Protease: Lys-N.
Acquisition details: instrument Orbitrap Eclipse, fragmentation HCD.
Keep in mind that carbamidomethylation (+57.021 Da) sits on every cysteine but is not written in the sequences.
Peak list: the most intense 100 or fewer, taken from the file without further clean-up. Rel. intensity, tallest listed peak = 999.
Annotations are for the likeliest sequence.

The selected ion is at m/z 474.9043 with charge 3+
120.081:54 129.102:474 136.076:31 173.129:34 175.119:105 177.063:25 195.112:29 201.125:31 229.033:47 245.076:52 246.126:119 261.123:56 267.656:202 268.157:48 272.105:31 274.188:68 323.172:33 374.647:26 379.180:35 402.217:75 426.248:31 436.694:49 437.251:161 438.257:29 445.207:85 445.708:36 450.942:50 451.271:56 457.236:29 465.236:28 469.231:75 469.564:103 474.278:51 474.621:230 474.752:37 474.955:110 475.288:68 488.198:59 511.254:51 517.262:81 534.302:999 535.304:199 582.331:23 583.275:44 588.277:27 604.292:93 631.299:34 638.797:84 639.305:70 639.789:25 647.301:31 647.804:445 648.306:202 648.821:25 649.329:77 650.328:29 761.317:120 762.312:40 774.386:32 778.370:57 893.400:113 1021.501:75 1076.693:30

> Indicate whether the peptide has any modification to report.
The answer is no.

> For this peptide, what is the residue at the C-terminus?
It is arginine (R).

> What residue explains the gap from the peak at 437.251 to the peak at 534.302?
The residue matching the gap of 97.051 is proline (P), residue mass 97.053.

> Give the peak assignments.
175.119 = y1 +R, 274.188 = y2 +V, 437.251 = y3 +Y, 534.302 = y4 +P, 267.656 = y4++, 649.329 = y5 +D, 778.370 = y6 +E, 893.400 = y7 +D, 1021.501 = y8 +K, 511.254 = y8++, 647.804 = y10++ +CL, 402.217 = b3 +KCL, 323.172 = b5++ +KD, 774.386 = b6 +E, 445.207 = b7++ +D, 638.797 = y10-H2O++, 272.105 = b2-NH3, 379.180 = b6-NH3++, 436.694 = b7-NH3++, 469.231 = p-NH3+++, 245.076 = DE internal, 261.123 = PY internal, 488.198 = KDED internal, 136.076 = Imm-Y, 268.157 = y4++ isotope, 438.257 = y3 isotope, 445.708 = b7++ isotope, 469.564 = p-NH3+++ isotope, 535.304 = y4 isotope, 639.305 = y10-H2O++ isotope, 648.306 = y10++ isotope, 650.328 = y5 isotope

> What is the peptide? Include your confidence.
#1 KCLKDEDPYVR: 99%

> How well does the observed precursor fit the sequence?
Error -4.4 ppm vs. calculated m/z 474.9064.

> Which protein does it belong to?
AP-1 complex subunit beta-1 (AP1B1, Q10567), residues 128 to 138; the same sequence is also encoded elsewhere (other genes: 1).

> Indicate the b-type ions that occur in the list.
b3, b5, b6 and b7.

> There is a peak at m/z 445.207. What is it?
Ion: b7++. m/z: 445.207. Corresponds to the first 7 residues (KCLKDED), charge 2+.